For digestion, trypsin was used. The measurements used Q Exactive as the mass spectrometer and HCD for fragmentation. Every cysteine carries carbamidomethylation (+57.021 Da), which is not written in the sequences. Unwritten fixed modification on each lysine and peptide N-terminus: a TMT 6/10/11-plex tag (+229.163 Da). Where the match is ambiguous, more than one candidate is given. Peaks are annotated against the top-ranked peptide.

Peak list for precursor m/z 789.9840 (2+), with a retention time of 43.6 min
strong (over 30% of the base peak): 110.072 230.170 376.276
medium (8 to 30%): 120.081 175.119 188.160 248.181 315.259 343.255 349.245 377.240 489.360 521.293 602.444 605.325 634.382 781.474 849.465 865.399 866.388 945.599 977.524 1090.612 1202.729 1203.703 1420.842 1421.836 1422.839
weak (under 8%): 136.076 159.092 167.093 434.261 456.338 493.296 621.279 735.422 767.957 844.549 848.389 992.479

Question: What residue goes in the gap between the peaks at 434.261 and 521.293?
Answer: Spacing 87.032 -> serine (S), residue mass 87.032.

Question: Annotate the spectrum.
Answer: 120.08 = Imm-F | 230.17 = cleaved tag | 349.25 = a1 | 376.28 = y1 | 377.24 = b1 | 434.26 = b2 | 489.36 = y2 | 493.30 = a3 | 521.29 = b3 | 602.44 = y3 | 634.38 = b4 | 735.42 = b5 | 781.47 = precursor-NH3++ | 844.55 = y5 | 849.47 = b6 | 945.60 = y6 | 977.52 = b7 | 1090.61 = b8 | 1202.73 = y9 | 1203.70 = b9

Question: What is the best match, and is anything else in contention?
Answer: FGSITNQLLK
Certainty: almost certain, 99%

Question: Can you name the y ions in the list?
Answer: y1, y2, y3, y5, y6 and y9.

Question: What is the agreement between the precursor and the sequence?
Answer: Expected m/z 789.9846; deviation -0.8 ppm.